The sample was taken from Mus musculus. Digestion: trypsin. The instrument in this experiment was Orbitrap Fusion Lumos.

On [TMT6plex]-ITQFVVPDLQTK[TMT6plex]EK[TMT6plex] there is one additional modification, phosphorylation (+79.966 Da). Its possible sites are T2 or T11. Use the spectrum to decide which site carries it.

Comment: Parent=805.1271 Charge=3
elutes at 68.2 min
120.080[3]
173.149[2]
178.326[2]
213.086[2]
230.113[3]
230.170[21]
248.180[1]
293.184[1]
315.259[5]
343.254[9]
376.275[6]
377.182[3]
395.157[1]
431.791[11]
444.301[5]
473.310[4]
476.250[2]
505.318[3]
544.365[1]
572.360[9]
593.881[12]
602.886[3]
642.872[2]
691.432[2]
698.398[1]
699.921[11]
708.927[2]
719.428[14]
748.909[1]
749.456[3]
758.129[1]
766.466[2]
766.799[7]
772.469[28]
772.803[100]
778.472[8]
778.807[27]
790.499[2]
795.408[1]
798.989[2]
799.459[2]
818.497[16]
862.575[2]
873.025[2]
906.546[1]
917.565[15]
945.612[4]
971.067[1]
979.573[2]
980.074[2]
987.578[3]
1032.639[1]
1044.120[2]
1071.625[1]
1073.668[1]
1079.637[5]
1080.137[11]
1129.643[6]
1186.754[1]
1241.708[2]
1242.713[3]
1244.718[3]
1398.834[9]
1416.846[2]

[TMT6plex]-ITQFVVPDLQT[Phospho]K[TMT6plex]EK[TMT6plex], with T11 as the site. Supporting ion data: b4 at 719.428, b5 at 818.497 and b6 at 917.565. Fit: T11, not T2.

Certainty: secure, 99%
Assignments:
mz,ion
376.275,y1
505.318,y2
862.575,y3
431.791,y3++
642.872,y6++
748.909,y8++
343.254,b1
444.301,b2
572.360,b3
719.428,b4
818.497,b5
917.565,b6
1129.643,b8
945.612,y4-H3PO4
473.310,y4-H3PO4++
1073.668,y5-H3PO4
1186.754,y6-H3PO4
593.881,y6-H3PO4++
1398.834,y8-H3PO4
699.921,y8-H3PO4++
749.456,y9-H3PO4++
798.989,y10-H3PO4++
315.259,a1
544.365,a3
691.432,a4
790.499,a5
772.469,precursor-H3PO4+++
799.459,precursor-NH3+++
213.086,int PD
230.113,int TQ
377.182,int TQF
476.250,int TQFV
120.080,F immonium
230.170,intact tag